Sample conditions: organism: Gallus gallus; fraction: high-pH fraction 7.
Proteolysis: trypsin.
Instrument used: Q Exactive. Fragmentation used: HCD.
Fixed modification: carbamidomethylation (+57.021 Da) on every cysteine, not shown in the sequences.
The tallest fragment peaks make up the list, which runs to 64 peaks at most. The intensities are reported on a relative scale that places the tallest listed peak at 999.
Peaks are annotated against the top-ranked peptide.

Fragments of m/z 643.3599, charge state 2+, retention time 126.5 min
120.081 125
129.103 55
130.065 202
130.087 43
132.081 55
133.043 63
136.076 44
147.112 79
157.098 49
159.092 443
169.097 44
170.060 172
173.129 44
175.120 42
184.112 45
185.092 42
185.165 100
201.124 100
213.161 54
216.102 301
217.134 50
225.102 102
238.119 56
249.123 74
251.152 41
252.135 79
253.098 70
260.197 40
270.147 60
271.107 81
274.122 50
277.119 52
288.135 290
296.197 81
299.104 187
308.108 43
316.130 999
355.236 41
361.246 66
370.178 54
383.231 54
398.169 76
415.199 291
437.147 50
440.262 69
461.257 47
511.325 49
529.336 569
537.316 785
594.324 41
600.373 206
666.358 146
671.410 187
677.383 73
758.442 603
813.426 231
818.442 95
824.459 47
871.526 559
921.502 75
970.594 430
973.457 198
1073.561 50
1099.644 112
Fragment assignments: 147.112 (y1 +K) | 260.197 (y2 +I) | 361.246 (y3 +T) | 529.336 (y5 +PA) | 600.373 (y6 +A) | 671.410 (y7 +A) | 758.442 (y8 +S) | 871.526 (y9 +L) | 970.594 (y10 +V) | 1099.644 (y11 +E) | 316.130 (b2 +WE) | 415.199 (b3 +V) | 129.103 (y1-18) | 130.087 (y1-17) | 511.325 (y5-18) | 288.135 (a2) | 169.097 (int. AP) | 173.129 (int. LS-28) | 185.165 (int. VL-28) | 201.124 (int. LS) | 213.161 (int. VL) | 252.135 (int. PAT-18) | 270.147 (int. PAT) | 383.231 (int. PATI) | 159.092 (imm(W))
Rank 1: WEVLSAAPATIK (0.99)
Modifications: none; Mass error: -2.0 ppm; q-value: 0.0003; Neutral mass: 1284.705 Da; Residues the ladder does not order: P8-A9